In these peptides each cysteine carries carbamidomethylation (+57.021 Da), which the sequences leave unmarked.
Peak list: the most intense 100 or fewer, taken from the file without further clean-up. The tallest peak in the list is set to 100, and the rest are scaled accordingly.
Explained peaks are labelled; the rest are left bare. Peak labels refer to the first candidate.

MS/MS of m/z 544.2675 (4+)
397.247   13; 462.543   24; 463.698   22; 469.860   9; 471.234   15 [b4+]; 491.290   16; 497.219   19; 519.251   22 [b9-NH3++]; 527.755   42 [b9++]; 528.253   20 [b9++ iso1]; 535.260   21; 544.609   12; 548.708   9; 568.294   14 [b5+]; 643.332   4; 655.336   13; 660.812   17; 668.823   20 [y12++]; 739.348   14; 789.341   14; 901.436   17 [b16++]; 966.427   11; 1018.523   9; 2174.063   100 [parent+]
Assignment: ANREPNRTDYEGGNVKPEK
Probability correct: 90%
Formula: C90H144N30O33; Monoisotopic mass: 2173.0512 Da; Mass error: -4.7 ppm; Explained intensity: 53%; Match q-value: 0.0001; Source protein: Iron complex outermembrane recepter protein (SAMN05444388_101342, A0A1M5GBK5); Precursor neutral mass: 2173.041 Da; Order taken from the database: A1-E4, N6-R7, T8-D9, Y10-K16, P17-K19

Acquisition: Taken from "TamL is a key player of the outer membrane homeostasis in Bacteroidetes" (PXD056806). Sample from Flavobacterium johnsoniae. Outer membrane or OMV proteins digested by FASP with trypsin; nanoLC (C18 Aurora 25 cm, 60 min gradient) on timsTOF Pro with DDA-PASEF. Sample conditions: medium: CYE medium. Peptides were produced with trypsin as the protease. Data acquired on timsTOF Pro.